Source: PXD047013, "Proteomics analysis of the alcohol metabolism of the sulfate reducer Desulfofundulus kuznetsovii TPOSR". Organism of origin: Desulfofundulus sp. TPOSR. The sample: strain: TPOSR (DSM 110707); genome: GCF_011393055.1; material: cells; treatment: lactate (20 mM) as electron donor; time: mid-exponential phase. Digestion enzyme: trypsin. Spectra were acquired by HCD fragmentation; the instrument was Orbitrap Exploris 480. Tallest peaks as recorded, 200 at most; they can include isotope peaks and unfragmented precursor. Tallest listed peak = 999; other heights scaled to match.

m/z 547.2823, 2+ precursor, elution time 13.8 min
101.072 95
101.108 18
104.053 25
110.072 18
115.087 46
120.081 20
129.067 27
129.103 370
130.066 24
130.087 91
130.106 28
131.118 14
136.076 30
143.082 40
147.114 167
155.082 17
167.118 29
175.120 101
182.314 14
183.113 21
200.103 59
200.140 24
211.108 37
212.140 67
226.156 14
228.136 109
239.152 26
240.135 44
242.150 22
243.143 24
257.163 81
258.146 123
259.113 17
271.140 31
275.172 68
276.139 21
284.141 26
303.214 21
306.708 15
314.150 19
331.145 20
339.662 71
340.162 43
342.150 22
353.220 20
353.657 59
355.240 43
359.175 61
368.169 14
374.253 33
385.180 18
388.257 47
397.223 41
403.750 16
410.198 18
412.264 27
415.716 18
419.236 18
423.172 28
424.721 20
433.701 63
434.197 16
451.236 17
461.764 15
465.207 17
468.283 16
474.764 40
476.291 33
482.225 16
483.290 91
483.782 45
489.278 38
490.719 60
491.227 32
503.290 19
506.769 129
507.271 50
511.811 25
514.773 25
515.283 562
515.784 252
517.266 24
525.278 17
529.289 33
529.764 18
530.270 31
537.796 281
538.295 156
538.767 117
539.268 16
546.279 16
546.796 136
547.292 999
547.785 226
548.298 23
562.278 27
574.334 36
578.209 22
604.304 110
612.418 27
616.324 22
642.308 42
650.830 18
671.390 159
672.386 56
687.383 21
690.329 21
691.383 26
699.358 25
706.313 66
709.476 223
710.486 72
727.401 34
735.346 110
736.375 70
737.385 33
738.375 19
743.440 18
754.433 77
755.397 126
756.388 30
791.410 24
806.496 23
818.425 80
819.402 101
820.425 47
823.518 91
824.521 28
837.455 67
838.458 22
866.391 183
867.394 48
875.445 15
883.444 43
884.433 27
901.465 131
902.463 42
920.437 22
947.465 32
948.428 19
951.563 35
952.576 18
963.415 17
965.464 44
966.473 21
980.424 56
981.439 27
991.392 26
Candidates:
- KM[Oxidation]M[Oxidation]PWLQK (confidence 99%)
Mods: oxidation on M2 and oxidation on M3; Theoretical neutral mass: 1092.5460 Da; Precursor error: +3.7 ppm; Intensity explained: 37%; Cleavages seen: 7 of 7; From protein: Ketol-acid reductoisomerase (NADP(+)) (ilvC, A0A1M6E5V0); Observed mass: 1092.550 Da
Interpreted peaks:
147.114 y(1)
275.172 y(2)
388.257 y(3)
574.334 y(4)
671.390 y(5)
818.425 y(6)
965.464 y(7)
276.139 b(2)
423.172 b(3)
706.313 b(5)
353.657 b(5)++
819.402 b(6)
410.198 b(6)++
129.103 y(1)-H2O
130.087 y(1)-NH3
257.163 y(2)-H2O
258.146 y(2)-NH3
754.433 y(6)-CH4SO
901.465 y(7)-CH4SO
948.428 y(7)-NH3
212.140 b(2)-CH4SO
259.113 b(2)-NH3
359.175 b(3)-CH4SO
642.308 b(5)-CH4SO
755.397 b(6)-CH4SO
101.108 a(1)
515.283 prec-CH4SO++
538.767 prec-NH3++
397.223 internal PWL
578.209 internal M[Oxidation]M[Oxidation]PW
101.072 imm Q
104.053 imm M
130.106 y(1)-H2O 13C
515.784 prec-CH4SO++ 13C
539.268 prec-NH3++ 13C
902.463 y(7)-CH4SO 13C
966.473 y(7) 13C